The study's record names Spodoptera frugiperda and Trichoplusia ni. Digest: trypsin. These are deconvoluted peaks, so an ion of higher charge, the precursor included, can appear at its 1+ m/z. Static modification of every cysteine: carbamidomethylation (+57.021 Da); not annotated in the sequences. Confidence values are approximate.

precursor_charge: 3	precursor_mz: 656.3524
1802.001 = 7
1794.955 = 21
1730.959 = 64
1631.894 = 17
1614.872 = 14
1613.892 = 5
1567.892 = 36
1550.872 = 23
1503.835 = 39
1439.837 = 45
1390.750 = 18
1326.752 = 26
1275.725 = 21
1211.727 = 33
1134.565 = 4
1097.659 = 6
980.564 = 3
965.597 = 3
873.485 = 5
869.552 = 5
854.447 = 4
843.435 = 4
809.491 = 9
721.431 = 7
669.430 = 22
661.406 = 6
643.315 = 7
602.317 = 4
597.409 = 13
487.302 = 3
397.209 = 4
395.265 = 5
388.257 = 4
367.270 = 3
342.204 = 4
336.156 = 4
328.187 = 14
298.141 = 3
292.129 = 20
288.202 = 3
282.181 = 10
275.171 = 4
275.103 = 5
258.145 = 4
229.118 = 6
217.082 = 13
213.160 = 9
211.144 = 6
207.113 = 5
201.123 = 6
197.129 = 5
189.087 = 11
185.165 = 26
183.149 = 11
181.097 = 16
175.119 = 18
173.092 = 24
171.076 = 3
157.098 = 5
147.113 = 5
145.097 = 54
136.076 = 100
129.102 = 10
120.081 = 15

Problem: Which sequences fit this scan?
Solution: TAYQLDFVRPDLLM(+15.99)LR
Certainty: 0.99

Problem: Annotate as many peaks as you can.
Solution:
mz,ion
120.08,immonium F
136.08,immonium Y
145.10,a2
173.09,b2
175.12,y1
201.12,internal LD-CO
229.12,internal LD
288.20,y2
292.13,internal YQ
336.16,b3
342.20,internal DLL
597.41,y5-CH4SO
661.41,y5
809.49,y7-CH4SO
873.49,y7
1211.73,y10-CH4SO
1275.73,y10
1326.75,y11-CH4SO
1390.75,y11
1439.84,y12-CH4SO
1503.84,y12
1567.89,y13-CH4SO
1613.89,y13-H2O
1614.87,y13-NH3
1631.89,y13
1730.96,y14-CH4SO
1794.96,y14
1802.00,y15-CH4SO

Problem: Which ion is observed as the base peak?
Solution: The ion immonium Y gives the peak at m/z 136.076; it corresponds to the immonium ion of tyrosine.

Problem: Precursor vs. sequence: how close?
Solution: Expected m/z 656.3521; deviation +0.4 ppm.